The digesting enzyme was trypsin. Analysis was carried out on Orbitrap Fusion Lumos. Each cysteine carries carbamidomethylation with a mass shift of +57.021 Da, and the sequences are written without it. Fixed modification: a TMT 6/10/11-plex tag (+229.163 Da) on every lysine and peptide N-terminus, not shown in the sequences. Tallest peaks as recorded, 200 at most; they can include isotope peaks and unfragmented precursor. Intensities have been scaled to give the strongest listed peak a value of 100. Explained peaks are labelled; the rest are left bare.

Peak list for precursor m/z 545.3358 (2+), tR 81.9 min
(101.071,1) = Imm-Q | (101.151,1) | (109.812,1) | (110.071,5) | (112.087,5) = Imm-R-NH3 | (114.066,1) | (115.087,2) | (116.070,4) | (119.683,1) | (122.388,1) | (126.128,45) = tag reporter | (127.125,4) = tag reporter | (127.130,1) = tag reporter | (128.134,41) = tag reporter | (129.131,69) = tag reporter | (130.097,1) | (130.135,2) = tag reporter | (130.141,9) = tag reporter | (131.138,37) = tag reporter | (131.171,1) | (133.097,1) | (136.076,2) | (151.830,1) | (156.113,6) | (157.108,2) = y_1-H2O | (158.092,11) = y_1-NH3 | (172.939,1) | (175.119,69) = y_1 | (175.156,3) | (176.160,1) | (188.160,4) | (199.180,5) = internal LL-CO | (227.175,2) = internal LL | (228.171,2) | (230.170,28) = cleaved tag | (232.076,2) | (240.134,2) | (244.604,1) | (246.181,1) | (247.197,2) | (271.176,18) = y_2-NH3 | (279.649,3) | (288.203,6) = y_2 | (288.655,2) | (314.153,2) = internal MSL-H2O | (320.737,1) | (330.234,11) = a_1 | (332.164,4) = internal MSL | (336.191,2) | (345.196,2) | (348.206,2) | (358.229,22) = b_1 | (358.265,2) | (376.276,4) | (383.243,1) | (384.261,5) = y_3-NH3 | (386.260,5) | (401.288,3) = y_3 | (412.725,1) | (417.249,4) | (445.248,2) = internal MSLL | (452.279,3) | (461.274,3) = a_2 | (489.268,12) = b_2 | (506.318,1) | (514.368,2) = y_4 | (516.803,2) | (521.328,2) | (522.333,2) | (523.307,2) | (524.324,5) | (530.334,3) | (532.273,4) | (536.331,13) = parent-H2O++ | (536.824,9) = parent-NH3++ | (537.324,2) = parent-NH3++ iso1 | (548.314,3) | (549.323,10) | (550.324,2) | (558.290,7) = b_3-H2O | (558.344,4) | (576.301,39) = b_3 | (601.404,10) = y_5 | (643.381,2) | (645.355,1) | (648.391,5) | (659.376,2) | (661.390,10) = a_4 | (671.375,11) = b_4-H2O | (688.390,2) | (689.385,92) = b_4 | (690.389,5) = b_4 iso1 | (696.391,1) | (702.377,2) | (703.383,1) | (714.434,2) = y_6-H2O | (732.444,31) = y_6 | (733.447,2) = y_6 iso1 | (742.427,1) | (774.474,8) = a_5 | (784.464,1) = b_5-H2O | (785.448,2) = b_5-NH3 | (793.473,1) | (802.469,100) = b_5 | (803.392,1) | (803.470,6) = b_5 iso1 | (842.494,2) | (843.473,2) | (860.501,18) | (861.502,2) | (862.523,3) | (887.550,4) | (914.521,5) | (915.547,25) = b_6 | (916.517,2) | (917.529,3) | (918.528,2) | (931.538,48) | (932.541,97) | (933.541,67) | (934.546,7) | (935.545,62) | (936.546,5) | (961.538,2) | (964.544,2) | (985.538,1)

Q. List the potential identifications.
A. QMSLLLR
Probability correct: 99%

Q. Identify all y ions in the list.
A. y1, y2, y3, y4, y5 and y6.